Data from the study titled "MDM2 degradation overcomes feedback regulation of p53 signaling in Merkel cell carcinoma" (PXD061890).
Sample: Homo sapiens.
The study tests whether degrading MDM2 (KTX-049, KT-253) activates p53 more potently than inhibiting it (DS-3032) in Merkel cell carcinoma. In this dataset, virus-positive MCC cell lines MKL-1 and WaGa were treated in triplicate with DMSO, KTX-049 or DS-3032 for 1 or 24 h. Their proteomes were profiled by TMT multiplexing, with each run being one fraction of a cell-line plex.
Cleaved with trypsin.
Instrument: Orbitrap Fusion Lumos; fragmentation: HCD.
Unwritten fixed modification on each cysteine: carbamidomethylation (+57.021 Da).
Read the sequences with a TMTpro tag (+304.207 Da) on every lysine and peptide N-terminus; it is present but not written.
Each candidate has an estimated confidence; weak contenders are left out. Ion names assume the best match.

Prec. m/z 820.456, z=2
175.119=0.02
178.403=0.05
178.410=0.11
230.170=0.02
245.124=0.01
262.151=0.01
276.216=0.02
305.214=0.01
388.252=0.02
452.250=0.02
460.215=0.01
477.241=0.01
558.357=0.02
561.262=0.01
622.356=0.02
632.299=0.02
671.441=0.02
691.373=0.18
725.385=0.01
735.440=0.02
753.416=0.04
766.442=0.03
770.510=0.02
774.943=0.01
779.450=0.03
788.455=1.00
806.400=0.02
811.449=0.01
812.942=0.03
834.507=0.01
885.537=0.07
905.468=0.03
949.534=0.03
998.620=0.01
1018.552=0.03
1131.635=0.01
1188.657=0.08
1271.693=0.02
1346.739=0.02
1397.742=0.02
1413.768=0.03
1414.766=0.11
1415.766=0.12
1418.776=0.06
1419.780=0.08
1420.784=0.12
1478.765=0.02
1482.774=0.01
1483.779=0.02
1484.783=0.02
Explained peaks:
175.119 y1+
245.124 y2-NH3+
262.151 y2+
305.214 tag ion
452.250 b1+
460.215 y4-NH3+
477.241 y4+
558.357 b3-CH4SO+
561.262 y5-NH3+
622.356 b3+
671.441 b4-CH4SO+
691.373 y6+
735.440 b4+
770.510 b5-CH4SO+
788.455 p-CH4SO++
806.400 y7+
811.449 p-H2O++
834.507 b5+
885.537 b6-CH4SO+
905.468 y8+
949.534 b6+
998.620 b7-CH4SO+
1018.552 y9+
1131.635 y10+
1188.657 y11+
Top hit: M(ox)GLLVDLTNTSR 0.99
Calculated monoisotopic mass: 1638.8935 Da
Share of listed intensity explained: 61%
Backbone bonds with an ion: 9 of 11
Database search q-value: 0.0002
From protein: mRNA-capping enzyme (RNGTT, O60942)
Location: 61-72
Species: Homo sapiens
Order not fixed by the main ion series: L7-T8, N9-T10